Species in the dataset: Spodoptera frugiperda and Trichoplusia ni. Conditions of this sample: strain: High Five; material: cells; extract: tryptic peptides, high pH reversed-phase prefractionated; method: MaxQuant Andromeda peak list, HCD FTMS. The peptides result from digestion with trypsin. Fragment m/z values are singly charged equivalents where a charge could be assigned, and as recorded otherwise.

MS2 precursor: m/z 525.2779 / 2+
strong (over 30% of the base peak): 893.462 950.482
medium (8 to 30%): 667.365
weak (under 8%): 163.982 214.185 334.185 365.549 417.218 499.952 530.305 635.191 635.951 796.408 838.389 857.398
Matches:
  VGPEHLNQR, probability 0.99
Mods: none | Molecular formula: C44H72N16O14 | Precursor mass error: -0.1 ppm | Backbone bonds with an ion: 6 of 8 | Precursor neutral mass: 1048.541 Da | Residues whose order the peaks leave open: N7-R9
Peak identities: y5 2+ 334.19, y3 417.22, y4 530.31, y5 667.37, y6 796.41, y7 893.46, y8 950.48